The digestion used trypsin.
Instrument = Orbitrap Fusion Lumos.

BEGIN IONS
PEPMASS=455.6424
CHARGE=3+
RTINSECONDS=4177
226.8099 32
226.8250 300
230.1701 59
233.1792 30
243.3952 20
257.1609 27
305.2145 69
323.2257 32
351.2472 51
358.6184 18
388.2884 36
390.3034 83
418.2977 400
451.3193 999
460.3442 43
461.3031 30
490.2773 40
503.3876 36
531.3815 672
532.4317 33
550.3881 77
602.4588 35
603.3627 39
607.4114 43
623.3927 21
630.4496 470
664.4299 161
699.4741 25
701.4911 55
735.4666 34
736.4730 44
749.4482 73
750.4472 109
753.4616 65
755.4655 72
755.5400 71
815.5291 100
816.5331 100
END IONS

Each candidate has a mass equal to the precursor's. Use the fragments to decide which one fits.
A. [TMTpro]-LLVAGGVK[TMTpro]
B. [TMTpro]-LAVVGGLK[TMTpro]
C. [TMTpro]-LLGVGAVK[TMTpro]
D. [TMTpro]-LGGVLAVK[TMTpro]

A fits best.

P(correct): 99%
Fragment assignments: tag ion at 305.2145 | a1 at 390.3034 | b1 at 418.2977 | y1 at 451.3193 | a2 at 503.3876 | b2 at 531.3815 | y2 at 550.3881 | a3 at 602.4588 | y3 at 607.4114 | b3 at 630.4496 | y4 at 664.4299 | b4 at 701.4911 | y5 at 735.4666 | b6 at 815.5291 | b6+i at 816.5331